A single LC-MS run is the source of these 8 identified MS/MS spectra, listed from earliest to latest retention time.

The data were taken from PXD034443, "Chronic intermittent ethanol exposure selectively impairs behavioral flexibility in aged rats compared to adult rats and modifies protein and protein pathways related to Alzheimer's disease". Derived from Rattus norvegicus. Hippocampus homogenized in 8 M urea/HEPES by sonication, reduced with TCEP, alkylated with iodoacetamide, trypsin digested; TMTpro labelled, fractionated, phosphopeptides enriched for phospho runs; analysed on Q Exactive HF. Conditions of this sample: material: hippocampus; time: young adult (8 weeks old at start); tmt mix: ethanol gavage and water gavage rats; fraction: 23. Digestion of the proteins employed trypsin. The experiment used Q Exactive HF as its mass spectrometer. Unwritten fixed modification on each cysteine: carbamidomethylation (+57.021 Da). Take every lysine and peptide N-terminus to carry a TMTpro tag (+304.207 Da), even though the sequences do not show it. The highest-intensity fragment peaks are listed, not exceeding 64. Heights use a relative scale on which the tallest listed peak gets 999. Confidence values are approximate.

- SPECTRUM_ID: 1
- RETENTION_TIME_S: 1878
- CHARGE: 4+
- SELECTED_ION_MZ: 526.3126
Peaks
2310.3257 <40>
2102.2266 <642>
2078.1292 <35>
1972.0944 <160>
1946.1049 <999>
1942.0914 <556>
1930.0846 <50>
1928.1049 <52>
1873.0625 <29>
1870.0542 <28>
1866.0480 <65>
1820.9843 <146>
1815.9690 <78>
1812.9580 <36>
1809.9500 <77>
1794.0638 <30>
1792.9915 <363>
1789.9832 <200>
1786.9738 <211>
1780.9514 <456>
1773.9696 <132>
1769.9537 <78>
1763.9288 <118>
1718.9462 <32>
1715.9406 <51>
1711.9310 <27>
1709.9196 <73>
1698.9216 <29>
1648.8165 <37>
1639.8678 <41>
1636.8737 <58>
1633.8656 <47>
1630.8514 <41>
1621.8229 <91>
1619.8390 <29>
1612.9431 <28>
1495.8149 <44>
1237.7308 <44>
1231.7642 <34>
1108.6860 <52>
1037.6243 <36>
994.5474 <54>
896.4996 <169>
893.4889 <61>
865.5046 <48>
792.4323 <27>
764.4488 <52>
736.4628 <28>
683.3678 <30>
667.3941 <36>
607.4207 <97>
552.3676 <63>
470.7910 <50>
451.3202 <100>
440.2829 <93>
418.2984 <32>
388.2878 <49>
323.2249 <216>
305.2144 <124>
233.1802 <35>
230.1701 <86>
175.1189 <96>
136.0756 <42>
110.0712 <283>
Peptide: IEKEEEEKR
Confidence in the match: 90%
Next best: -
Chemical formula: C73[13C]21H159N17[15N]6O29
Monoisotopic mass: 2101.2201 Da
Taxon: Rattus norvegicus
Peak annotations: y1 +R (175.1189); y2 +K (607.4207); y3 +E (736.4628); y4 +E (865.5046); y5 +E (994.5474); b1 +I (418.2984); b4 +EKE (1108.6860); b5 +E (1237.7308); b7 +EE (1495.8149); b8 +K (1928.1049); prec (2102.2266); whole tag (305.2144)

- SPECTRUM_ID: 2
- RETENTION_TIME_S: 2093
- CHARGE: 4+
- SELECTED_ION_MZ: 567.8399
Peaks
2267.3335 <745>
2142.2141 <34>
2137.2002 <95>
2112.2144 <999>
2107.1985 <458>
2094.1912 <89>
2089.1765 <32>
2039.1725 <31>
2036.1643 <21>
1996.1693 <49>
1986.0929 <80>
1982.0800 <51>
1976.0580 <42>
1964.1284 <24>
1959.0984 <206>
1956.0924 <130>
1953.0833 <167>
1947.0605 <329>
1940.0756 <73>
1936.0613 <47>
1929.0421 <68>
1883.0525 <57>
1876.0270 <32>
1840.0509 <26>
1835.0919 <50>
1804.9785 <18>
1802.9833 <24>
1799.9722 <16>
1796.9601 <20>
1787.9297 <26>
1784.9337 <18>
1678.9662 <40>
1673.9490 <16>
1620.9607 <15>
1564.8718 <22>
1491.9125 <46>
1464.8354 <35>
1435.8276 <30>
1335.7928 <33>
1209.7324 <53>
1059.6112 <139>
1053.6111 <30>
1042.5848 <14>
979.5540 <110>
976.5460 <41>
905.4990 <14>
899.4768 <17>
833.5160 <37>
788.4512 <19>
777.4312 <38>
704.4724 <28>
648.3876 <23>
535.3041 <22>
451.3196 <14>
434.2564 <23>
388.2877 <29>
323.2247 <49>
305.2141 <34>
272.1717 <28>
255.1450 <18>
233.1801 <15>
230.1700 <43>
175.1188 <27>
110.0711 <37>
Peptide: ETIEKPEEKPR
Confidence in the match: 90%
Next best: -
Chemical formula: C82[13C]21H173N19[15N]6O30
Monoisotopic mass: 2267.3307 Da
Peak annotations: y1 +R (175.1188); y2 +P (272.1717); y3 +K (704.4724); y4 +E (833.5160); y6 +PE (1059.6112); y7 +K (1491.9125); y8 +E (1620.9607); y10 +TI (1835.0919); b1 +E (434.2564); b2 +T (535.3041); b3 +I (648.3876); b4 +E (777.4312); b5 +K (1209.7324); b7 +PE (1435.8276); b8 +E (1564.8718); y2-NH3 (255.1450); y6-NH3 (1042.5848); whole tag (305.2141)

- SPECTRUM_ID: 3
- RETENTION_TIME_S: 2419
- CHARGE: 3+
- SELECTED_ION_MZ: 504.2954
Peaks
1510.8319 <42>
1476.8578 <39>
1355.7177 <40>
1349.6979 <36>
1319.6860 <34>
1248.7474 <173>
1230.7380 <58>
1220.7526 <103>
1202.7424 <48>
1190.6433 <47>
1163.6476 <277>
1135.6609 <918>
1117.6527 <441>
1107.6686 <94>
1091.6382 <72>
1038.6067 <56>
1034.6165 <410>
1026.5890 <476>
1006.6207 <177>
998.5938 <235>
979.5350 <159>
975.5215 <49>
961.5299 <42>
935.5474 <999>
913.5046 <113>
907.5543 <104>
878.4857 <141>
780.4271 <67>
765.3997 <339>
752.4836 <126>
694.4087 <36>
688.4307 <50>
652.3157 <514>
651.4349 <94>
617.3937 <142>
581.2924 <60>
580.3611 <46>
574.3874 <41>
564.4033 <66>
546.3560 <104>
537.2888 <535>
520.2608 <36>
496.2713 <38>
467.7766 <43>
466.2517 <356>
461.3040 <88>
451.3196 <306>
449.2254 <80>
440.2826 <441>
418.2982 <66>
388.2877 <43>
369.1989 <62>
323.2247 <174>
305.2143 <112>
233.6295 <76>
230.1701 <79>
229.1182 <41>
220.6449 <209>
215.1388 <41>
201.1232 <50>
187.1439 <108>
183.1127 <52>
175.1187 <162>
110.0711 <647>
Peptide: LQAAENEK
Confidence in the match: 90%
Next best: -
Chemical formula: C53[13C]14H113N13[15N]4O21
Monoisotopic mass: 1509.8648 Da
Taxon: Rattus norvegicus
Peak annotations: y1 +K (451.3196); y2 +E (580.3611); y3 +N (694.4087); b1 +L (418.2982); b2 +Q (546.3560); b3 +A (617.3937); b4 +A (688.4307); b6-H2O (913.5046); whole tag (305.2143)

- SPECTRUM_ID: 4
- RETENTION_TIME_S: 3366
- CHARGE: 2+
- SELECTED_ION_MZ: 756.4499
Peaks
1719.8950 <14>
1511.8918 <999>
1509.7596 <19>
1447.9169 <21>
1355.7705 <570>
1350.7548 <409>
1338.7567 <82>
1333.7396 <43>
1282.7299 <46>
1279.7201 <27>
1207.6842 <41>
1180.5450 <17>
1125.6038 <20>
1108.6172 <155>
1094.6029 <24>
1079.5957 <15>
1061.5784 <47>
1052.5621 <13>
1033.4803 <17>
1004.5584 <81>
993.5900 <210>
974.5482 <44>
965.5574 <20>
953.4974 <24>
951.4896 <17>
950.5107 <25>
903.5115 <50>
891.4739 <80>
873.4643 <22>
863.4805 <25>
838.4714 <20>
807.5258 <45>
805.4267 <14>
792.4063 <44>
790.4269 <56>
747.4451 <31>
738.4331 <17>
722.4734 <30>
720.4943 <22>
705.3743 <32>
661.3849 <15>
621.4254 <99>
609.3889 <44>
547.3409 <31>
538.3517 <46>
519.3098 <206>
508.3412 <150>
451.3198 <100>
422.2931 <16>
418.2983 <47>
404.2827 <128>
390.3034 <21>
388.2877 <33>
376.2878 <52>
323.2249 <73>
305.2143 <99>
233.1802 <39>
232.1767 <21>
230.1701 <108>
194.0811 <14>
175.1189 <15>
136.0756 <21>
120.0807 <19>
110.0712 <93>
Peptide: LENELASK
Confidence in the match: 90%
Next best: -
Chemical formula: C54[13C]14H116N12[15N]4O21
Monoisotopic mass: 1510.8852 Da
Peak annotations: y1 +K (451.3198); y2 +S (538.3517); y3 +A (609.3889); y4 +L (722.4734); y6 +NE (965.5574); y7 +E (1094.6029); b1 +L (418.2983); b2 +E (547.3409); b3 +N (661.3849); b4 +E (790.4269); b5 +L (903.5115); b6 +A (974.5482); b7 +S (1061.5784); a1 (390.3034); prec-H2O²⁺ (747.4451); prec (1511.8918); whole tag (305.2143)

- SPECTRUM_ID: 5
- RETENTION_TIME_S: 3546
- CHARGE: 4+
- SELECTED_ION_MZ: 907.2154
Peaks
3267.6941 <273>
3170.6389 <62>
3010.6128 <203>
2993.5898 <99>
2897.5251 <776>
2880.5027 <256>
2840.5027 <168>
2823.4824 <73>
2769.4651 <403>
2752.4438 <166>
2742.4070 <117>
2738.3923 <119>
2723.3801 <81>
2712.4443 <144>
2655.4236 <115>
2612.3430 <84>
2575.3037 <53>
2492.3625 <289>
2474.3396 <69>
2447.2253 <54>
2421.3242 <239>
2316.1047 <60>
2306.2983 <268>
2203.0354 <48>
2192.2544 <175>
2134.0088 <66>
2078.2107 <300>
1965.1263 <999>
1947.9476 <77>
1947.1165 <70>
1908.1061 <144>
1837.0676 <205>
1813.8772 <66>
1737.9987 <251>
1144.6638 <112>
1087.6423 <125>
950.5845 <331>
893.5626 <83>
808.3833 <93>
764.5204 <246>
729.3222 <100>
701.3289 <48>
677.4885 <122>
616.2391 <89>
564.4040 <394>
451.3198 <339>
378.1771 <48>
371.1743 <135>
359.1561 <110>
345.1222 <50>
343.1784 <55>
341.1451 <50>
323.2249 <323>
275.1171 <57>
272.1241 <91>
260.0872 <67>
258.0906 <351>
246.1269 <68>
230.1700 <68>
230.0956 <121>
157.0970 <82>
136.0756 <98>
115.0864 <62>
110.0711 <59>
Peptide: VGDSPCIGAGGYADNNLGAVSTTGHGESILK
Confidence in the match: 90%
Next best: -
Chemical formula: C142[13C]14H251N39[15N]4O53S
Monoisotopic mass: 3624.8339 Da
Taxon: Rattus norvegicus
Peak annotations: y1 +K (451.3198); y2 +L (564.4040); y3 +I (677.4885); y4 +S (764.5204); y5 +E (893.5626); y6 +G (950.5845); y7 +H (1087.6423); y8 +G (1144.6638); y24-H2O (2575.3037); imm(H) (110.0711); imm(Y) (136.0756)

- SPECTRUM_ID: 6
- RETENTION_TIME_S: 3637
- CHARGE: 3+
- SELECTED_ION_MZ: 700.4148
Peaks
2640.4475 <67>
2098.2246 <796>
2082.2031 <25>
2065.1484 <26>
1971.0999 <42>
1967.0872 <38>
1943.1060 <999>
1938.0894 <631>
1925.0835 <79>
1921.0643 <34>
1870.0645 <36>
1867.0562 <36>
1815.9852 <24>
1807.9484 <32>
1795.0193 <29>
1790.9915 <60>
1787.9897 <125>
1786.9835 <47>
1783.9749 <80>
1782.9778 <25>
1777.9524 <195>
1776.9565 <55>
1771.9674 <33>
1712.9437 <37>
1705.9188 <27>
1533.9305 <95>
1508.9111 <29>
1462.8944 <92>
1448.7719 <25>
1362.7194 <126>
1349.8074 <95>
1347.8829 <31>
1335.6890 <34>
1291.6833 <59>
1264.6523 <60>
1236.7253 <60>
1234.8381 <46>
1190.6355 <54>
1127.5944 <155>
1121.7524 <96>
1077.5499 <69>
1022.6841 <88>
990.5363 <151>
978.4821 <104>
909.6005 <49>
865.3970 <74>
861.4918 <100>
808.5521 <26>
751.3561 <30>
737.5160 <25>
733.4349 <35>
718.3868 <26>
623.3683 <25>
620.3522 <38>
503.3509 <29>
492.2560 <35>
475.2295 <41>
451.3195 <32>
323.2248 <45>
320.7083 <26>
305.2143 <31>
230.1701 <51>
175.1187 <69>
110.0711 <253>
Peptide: KATLVLNCVGPYR
Confidence in the match: 99%
Next best: -
Chemical formula: C82[13C]14H161N21[15N]4O24S
Monoisotopic mass: 2098.2218 Da
Taxon: Rattus norvegicus
Peak annotations: y1 +R (175.1187); y4 +GPY (492.2560); y6 +CV (751.3561); y7 +N (865.3970); y8 +L (978.4821); y9 +V (1077.5499); y10 +L (1190.6355); y11 +T (1291.6833); y12 +A (1362.7194); b1 +K (737.5160); b2 +A (808.5521); b3 +T (909.6005); b4 +L (1022.6841); b5 +V (1121.7524); b6 +L (1234.8381); b8 +NC (1508.9111); y4-NH3 (475.2295); whole tag (305.2143)

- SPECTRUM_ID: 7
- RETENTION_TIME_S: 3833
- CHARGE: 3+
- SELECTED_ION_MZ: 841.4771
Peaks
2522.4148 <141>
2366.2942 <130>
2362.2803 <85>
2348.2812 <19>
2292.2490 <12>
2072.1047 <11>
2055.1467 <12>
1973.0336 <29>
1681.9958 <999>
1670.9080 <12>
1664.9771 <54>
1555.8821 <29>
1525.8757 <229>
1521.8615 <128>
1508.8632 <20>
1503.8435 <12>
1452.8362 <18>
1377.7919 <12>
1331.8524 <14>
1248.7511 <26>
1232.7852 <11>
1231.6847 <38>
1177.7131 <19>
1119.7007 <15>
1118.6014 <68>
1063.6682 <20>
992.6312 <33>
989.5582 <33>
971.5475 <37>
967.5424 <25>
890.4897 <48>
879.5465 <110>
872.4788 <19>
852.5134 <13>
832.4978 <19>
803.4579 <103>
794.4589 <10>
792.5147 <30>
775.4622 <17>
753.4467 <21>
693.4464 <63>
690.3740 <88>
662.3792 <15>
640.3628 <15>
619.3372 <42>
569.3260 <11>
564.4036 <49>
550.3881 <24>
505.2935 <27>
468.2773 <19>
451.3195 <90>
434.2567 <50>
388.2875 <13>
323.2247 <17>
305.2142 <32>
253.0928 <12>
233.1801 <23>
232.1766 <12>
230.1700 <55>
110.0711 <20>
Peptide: YTALVDAEEKEDVK
Confidence in the match: 90%
Next best: -
Chemical formula: C94[13C]21H187N19[15N]6O36
Monoisotopic mass: 2521.4097 Da
Taxon: Rattus norvegicus
Peak annotations: y1 +K (451.3195); y2 +V (550.3881); y4 +ED (794.4589); y8 (1555.8821); y9 +D (1670.9080); y13 (2055.1467); b1 +Y (468.2773); b2 +T (569.3260); b3 +A (640.3628); b4 +L (753.4467); b5 +V (852.5134); b6 +D (967.5424); b12 (1973.0336); b13 +V (2072.1047); prec (2522.4148); whole tag (305.2142)

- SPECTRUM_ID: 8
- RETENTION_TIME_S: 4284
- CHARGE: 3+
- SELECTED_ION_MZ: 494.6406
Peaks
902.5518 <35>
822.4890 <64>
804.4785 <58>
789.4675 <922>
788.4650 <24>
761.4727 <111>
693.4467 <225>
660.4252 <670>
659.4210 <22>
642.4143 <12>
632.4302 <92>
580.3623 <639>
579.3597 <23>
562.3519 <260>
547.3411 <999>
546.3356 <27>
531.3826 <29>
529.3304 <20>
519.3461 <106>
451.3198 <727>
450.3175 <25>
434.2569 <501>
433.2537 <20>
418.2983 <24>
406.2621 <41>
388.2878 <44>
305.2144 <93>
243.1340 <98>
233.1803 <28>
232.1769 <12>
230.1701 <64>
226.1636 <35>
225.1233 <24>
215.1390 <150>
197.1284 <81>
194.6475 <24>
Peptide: ELLELEK
Confidence in the match: 98%
Next best: -
Chemical formula: C55[13C]14H118N10[15N]4O20
Monoisotopic mass: 1480.8998 Da
Taxon: Rattus norvegicus
Peak annotations: y1 +K (451.3198); y1²⁺ (226.1636); y2 +E (580.3623); y3 +L (693.4467); y4 +E (822.4890); b1 +E (434.2569); b2 +L (547.3411); b3 +L (660.4252); b4 +E (789.4675); b5 +L (902.5518); y2-H2O (562.3519); y4-H2O (804.4785); b2-H2O (529.3304); b3-H2O (642.4143); a1 (406.2621); a2 (519.3461); a3 (632.4302); a4 (761.4727); internal-LE-CO (215.1390); internal-LE-H2O (225.1233); internal-LE (243.1340); whole tag (305.2144)